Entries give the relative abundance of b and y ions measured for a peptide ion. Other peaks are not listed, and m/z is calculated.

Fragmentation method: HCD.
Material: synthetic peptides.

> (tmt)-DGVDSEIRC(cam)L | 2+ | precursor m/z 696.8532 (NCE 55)
132.102 40 y1
292.133 160 y2
345.197 999 b1
402.219 180 b2
448.234 200 y3
501.287 90 b3
561.318 80 y4
616.314 270 b4
703.346 80 b5
777.392 50 y6
832.389 50 b6
1048.509 20 y9

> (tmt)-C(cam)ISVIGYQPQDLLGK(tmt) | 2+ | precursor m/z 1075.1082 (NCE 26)
433.297 240 y2
503.285 190 b2
546.381 180 y3
590.317 180 b3
659.465 500 y4
689.385 480 b4
802.469 779 b5
859.491 190 b6
999.604 999 y7
1022.554 380 b7
1127.662 360 y8
1150.613 959 b8
1290.725 160 y9
1347.747 969 y10
1460.831 529 y11
1490.751 340 b11
1559.899 160 y12
1646.932 230 y13
1716.919 160 b13

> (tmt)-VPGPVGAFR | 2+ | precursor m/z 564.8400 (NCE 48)
175.119 999 y1
322.187 150 y2
323.687 30 y6 2+
329.239 949 b1
393.224 90 y3
426.291 30 b2
450.246 280 y4
483.313 869 b3
549.314 110 y5
646.367 110 y6
679.434 20 b5
703.389 210 y7
736.456 80 b6
800.441 709 y8
807.493 10 b7

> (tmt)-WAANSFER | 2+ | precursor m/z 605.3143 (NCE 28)
175.119 999 y1
304.162 60 y2
416.250 410 b1
451.230 40 y3
487.287 220 b2
538.262 60 y4
558.324 190 b3
652.305 90 y5
672.367 230 b4
723.342 180 y6
759.399 330 b5
794.379 450 y7
906.467 190 b6
1035.510 500 b7

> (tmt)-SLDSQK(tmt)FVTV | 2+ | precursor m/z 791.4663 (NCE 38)
219.134 50 y2
317.202 260 b1
318.202 20 y3
430.286 140 b2
545.313 849 b3
559.335 589 b6 2+
632.345 180 b4
632.869 999 b7 2+
633.369 430 y9 2+
682.403 719 b8 2+
732.927 260 b9 2+
760.404 150 b5
822.529 110 y5
950.587 30 y6
1037.619 220 y7
1117.662 20 b6
1152.646 50 y8
1264.730 20 b7
1265.730 70 y9

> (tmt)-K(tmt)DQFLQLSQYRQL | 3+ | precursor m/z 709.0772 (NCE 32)
260.160 30 y2
294.218 50 b1 2+
351.731 999 b2 2+
415.760 240 b3 2+
416.262 110 y3
489.295 330 b4 2+
545.837 330 b5 2+
579.325 60 y4
587.428 30 b1
609.866 589 b6 2+
666.408 230 b7 2+
702.455 30 b2
707.383 70 y5
709.924 130 b8 2+
773.953 90 b9 2+
794.416 230 y6
830.514 60 b3
855.485 40 b10 2+
907.500 170 y7
933.536 10 b11 2+
1035.558 130 y8
1090.666 20 b5
1148.642 70 y9
1295.711 20 y10
1423.769 60 y11